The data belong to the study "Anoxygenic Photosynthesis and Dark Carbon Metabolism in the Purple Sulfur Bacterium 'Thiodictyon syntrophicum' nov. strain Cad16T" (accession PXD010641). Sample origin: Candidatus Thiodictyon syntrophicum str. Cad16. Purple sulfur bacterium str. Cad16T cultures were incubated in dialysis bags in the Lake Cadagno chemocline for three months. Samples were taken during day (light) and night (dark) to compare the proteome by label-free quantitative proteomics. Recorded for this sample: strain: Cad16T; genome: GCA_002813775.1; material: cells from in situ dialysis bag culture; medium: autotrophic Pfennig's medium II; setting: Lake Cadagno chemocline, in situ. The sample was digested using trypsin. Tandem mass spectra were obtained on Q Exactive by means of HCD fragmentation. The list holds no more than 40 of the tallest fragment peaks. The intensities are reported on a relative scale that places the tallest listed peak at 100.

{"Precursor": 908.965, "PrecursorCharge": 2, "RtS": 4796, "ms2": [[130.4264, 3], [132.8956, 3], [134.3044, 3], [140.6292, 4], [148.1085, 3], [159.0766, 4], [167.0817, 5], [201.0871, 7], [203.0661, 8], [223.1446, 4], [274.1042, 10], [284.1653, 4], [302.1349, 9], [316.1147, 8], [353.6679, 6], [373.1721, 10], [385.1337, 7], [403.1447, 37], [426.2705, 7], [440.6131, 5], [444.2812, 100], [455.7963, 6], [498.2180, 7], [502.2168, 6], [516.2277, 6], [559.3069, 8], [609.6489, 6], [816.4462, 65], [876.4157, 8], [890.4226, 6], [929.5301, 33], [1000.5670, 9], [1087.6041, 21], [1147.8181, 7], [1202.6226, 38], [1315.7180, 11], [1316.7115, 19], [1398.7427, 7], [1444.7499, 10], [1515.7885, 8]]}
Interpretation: VSDAEIDSAIGSLDPSIK
Reliability: near certain
PTMs: none
Intensity explained: 77%
Source protein: Histidinol dehydrogenase (THSYN_12320, A0A2K8UGN8)
Residues: 58-75
Species: Candidatus Thiodictyon
Measured neutral mass: 1815.915 Da
Residues whose order the peaks leave open: V1-D3, G11-L13, P15-K18
Explained peaks: 159.0766 internal-SA; 201.0871 internal-AE; 203.0661 internal-SD; 274.1042 internal-SDA; 302.1349 b3+; 316.1147 internal-DAE; 373.1721 b4+; 403.1447 internal-SDAE; 426.2705 y4-H2O+; 444.2812 y4+; 502.2168 b5+; 559.3069 y5+; 816.4462 y8+; 929.5301 y9+; 1000.5670 y10+; 1087.6041 y11+; 1202.6226 y12+; 1315.7180 y13+; 1444.7499 y14+; 1515.7885 y15+